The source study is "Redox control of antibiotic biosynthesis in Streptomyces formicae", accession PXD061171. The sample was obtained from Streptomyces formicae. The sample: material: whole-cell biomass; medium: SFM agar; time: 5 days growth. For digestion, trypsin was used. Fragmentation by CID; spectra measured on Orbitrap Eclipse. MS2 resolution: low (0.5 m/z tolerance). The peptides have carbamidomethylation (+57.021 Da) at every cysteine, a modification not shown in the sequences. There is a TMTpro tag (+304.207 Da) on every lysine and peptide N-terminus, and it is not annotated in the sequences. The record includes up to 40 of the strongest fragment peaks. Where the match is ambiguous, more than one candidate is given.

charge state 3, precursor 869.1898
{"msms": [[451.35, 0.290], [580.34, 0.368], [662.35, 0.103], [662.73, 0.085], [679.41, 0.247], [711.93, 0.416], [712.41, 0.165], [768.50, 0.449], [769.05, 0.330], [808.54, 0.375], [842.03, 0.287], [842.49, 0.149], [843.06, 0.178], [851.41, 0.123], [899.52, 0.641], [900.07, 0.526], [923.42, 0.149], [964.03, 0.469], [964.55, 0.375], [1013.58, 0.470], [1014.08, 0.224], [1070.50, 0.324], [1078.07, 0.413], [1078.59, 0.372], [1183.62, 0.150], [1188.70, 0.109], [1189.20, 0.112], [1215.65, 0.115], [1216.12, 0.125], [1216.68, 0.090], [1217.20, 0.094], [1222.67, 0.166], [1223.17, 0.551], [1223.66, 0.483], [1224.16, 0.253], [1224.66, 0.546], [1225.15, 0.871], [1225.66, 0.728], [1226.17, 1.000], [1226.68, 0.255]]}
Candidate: RKPFSVVLFDEVEK - very strong, 99%
Modifications: only the fixed ones; Formula: C103[13C]21H200N22[15N]6O31; Calculated mass: 2604.5461 Da; Precursor error: +0.6 ppm; Matched intensity: 43%; Bond coverage: 9 of 13; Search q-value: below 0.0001; Measured neutral mass: 2604.548 Da
Explained peaks:
| m/z | ion |
|---|---|
| 451.35 | y1+ |
| 580.34 | y2+ |
| 662.73 | b6++ |
| 679.41 | y3+ |
| 711.93 | b7++ |
| 768.50 | b8++ |
| 808.54 | y4+ or y11++ |
| 842.03 | b9++ |
| 899.52 | b10++ |
| 923.42 | y5+ |
| 964.03 | b11++ |
| 1013.58 | b12++ |
| 1070.50 | y6+ |
| 1078.07 | b13++ |
| 1183.62 | y7+ |
| 1224.66 | b5+ |